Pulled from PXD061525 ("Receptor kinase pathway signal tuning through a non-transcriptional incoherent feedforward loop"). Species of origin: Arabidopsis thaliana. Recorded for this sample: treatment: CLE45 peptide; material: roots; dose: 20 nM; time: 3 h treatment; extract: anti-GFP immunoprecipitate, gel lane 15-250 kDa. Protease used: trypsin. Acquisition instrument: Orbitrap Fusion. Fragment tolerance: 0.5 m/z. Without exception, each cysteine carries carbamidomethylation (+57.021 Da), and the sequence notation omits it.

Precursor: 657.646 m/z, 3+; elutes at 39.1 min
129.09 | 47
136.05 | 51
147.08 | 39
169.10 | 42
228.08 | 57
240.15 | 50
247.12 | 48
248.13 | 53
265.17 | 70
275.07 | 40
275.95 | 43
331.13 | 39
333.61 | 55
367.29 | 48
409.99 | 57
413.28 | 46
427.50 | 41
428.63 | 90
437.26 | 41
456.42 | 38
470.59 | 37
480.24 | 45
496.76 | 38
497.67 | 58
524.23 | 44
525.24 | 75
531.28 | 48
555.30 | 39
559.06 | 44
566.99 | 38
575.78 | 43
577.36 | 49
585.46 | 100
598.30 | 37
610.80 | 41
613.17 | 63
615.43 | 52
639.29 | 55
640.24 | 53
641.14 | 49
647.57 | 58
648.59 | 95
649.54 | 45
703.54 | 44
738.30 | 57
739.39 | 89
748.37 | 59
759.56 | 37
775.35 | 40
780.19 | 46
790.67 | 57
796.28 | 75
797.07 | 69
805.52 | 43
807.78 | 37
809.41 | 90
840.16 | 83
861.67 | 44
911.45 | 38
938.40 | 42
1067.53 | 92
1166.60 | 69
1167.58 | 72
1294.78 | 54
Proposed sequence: EYSPAEKVEEAEEIGYK (almost certain)
Mods: none | Calculated mass: 1969.9157 Da | Explained intensity: 27% | Neutral mass: 1969.916 Da
Peaks accounted for: y(9) (1067.53), y(7) (809.41), y(15)^2+ (840.16), y(14)^2+ (796.28), a(2) (265.17), y(10) (1166.60), y(13)^2+ (748.37), y(6) (738.30), y(11) (1294.78), immonium Y (136.05), y(3) (367.29), y(1)-H2O (129.09), y(4) (480.24), y(8) (938.40), y(1) (147.08)